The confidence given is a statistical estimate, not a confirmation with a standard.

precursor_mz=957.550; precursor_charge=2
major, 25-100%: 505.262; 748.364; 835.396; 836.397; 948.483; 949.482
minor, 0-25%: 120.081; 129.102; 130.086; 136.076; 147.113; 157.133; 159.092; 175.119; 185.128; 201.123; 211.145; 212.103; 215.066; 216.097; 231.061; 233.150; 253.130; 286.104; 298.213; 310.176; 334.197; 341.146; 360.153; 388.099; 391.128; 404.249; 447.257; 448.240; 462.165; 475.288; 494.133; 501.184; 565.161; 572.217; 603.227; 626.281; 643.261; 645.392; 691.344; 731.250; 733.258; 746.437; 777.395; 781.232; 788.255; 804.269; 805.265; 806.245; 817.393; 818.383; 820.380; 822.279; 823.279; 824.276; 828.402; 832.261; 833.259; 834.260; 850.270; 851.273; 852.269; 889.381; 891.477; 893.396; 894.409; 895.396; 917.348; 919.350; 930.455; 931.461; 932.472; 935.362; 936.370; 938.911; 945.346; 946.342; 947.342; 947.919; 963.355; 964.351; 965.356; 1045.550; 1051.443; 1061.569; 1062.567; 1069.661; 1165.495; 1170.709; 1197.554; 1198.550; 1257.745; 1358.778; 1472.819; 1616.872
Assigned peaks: 147.11 [y1 +K], 404.25 [y4 +TGV], 475.29 [y5 +A], 645.39 [y7 +GL], 746.44 [y8 +T], 1069.66 [y11 +LPI], 1170.71 [y12 +T], 1257.75 [y13 +S], 1358.78 [y14 +T], 1472.82 [y15 +N], 1616.87 [y17 +GS], 185.13 [b2 +AL], 298.21 [b3 +L], 129.10 [y1-H2O], 130.09 [y1-NH3], 828.40 [b9-NH3], 157.13 [a2]
Likeliest peptide: ALLGSNTSTLPITGLATGVK, 80%; alternatively AILGSNTSTLPITGLATGVK, 10%
Precursor neutral mass: 1913.085 Da

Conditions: The proteins underwent trypsin digestion. Which instrument and fragmentation? Q Exactive HF and HCD.